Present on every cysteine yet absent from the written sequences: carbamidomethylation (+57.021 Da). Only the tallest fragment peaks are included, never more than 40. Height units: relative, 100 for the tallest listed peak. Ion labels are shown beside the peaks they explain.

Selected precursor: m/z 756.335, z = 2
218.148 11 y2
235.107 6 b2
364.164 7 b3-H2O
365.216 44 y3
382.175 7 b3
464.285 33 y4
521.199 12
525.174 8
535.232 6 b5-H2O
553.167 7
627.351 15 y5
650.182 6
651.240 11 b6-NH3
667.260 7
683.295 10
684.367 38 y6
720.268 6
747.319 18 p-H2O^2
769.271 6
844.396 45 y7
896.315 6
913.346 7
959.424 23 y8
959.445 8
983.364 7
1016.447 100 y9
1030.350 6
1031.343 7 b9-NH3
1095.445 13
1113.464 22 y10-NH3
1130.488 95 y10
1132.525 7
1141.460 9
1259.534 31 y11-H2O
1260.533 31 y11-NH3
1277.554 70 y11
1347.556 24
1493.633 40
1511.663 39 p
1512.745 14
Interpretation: FSFNGDCGYVFAK
Assignment confidence: 99%
Lower-ranked matches: -
Mods: only the fixed ones; Calculated monoisotopic mass: 1510.6551 Da; Bond coverage: 10 of 12; Residues the ladder does not order: F1-S2, A12-K13

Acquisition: Enzyme used for proteolysis: trypsin. Recorded on timsTOF Pro.